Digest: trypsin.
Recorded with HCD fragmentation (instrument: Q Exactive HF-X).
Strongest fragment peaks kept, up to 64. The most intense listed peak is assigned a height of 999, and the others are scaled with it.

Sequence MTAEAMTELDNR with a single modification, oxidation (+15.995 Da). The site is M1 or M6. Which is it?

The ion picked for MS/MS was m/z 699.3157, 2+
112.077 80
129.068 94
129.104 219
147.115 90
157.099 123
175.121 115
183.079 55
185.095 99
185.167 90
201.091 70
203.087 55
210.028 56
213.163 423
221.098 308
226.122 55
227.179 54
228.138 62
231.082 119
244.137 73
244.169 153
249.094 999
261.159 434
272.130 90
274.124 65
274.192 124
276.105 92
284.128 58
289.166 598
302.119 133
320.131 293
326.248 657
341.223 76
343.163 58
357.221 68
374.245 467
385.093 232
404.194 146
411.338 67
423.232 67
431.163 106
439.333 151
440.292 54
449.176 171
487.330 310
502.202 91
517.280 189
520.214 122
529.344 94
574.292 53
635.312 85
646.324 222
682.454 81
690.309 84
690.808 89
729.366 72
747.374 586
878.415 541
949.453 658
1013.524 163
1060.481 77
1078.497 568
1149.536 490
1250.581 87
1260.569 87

The modification is placed on M1, which gives M(+15.99)TAEAMTELDNR. The site that agrees with b2 at 249.094, y8 at 949.453 and y9 at 1078.497 is M1 and not M6.

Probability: 99%
Labelled peaks: 175.121 [y1] | 183.079 [internal AE-H2O] | 185.095 [b2-CH4SO] | 201.091 [internal AE] | 203.087 [internal AM] | 221.098 [a2] | 231.082 [b2-H2O] | 249.094 [b2] | 289.166 [y2] | 302.119 [b3-H2O] | 320.131 [b3] | 343.163 [internal LDN] | 404.194 [y3] | 431.163 [b4-H2O] | 449.176 [b4] | 502.202 [b5-H2O] | 517.280 [y4] | 520.214 [b5] | 646.324 [y5] | 690.309 [parent-H2O++] | 690.808 [parent-NH3++] | 729.366 [y6-H2O] | 747.374 [y6] | 878.415 [y7] | 949.453 [y8] | 1060.481 [y9-H2O] | 1078.497 [y9] | 1149.536 [y10] | 1250.581 [y11]